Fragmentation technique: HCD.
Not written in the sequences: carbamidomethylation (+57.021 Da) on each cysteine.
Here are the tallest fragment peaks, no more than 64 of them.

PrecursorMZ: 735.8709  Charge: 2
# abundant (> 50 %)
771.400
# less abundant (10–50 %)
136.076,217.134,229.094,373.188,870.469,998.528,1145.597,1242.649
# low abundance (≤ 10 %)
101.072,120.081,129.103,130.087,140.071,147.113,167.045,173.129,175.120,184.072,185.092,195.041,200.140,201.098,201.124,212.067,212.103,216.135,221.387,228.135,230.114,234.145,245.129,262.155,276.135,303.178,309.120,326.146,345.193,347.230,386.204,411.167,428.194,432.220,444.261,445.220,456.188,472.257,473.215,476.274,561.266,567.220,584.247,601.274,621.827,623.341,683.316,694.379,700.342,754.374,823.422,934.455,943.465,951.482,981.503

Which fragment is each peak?
175.120: y1; 303.178: y2; 432.220: y3; 561.266: y4; 771.400: y6; 386.204: y6(2+); 870.469: y7; 998.528: y8; 1145.597: y9; 1242.649: y10; 621.827: y10(2+); 229.094: b2; 326.146: b3; 473.215: b4; 601.274: b5; 700.342: b6; 754.374: y6-17; 981.503: y8-17; 212.067: b2-17; 309.120: b3-17; 456.188: b4-17; 584.247: b5-17; 683.316: b6-17; 201.098: a2; 445.220: a4; 200.140: internal-QV-28; 212.103: internal-NP; 217.134: internal-PF-28; 228.135: internal-QV; 245.129: internal-PF; 276.135: internal-FQ; 373.188: internal-PFQ; 472.257: internal-PFQV; 101.072: Q immonium; 120.081: F immonium

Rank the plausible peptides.
NNPFQVPIEEQR [almost certain]

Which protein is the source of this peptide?
Transcription factor p65 (RELA, Q04206), residues 138 to 149.

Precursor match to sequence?
Referenced to the computed m/z of 735.8704, the error is +0.6 ppm.

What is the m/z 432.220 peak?
The peak at m/z 432.220 comes from y3, that is, the last 3 residues (EQR), charge 1+.